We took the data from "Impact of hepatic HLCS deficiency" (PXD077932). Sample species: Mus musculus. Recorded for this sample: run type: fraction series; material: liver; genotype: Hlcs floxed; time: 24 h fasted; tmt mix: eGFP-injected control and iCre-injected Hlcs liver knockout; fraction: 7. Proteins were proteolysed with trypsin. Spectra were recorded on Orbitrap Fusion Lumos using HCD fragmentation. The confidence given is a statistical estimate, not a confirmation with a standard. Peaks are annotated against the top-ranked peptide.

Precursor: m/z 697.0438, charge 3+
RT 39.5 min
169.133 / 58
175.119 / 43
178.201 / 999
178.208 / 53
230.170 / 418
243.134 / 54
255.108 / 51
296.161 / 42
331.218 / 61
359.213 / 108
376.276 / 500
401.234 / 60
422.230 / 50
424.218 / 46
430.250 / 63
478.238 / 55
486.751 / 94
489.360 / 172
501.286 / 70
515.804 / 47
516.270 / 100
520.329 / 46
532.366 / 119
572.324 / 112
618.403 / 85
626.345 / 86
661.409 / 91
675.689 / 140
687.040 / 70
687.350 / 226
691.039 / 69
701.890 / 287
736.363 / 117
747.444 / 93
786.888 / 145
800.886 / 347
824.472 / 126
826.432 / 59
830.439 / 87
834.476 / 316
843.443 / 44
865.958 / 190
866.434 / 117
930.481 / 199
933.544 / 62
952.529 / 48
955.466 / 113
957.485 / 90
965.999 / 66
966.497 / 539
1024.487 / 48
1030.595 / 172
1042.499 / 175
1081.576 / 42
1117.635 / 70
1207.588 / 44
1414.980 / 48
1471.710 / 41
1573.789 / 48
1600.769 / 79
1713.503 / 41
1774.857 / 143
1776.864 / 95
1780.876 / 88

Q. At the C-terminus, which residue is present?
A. Lysine (K)

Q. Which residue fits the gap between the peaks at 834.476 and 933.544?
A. A gap of 99.068 fits valine (V), residue mass 99.068.

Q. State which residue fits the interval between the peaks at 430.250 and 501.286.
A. Gap: 71.036 | Match: alanine (A) | Residue mass: 71.037

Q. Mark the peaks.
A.
376.276  y1
489.360  y2
618.403  y3
747.444  y4
834.476  y5
933.544  y6
1030.595  y7
515.804  y7 2+
1117.635  y8
701.890  y10 2+
830.439  y13 2+
865.958  y14 2+
359.213  b1
430.250  b2
501.286  b3
572.324  b4
687.350  b5
422.230  b6 2+
486.751  b7 2+
1471.710  b12
736.363  b12 2+
1600.769  b13
800.886  b13 2+
826.432  b6-NH3
955.466  b7-NH3
478.238  b7-NH3 2+
1042.499  b8-NH3
331.218  a1
691.039  prec-H2O 3+
243.134  int EI
230.170  cleaved tag

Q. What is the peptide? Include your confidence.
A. [TMT6plex]-EAAADRESPVSEEIK[TMT6plex] [99%]

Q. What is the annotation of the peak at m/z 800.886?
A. m/z 800.886 corresponds to b13 2+, i.e. the first 13 residues (EAAADRESPVSEE), charge 2+.

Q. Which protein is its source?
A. Lysosomal cholesterol signaling protein (Gpr155, A2AWR3), residues 732 to 746.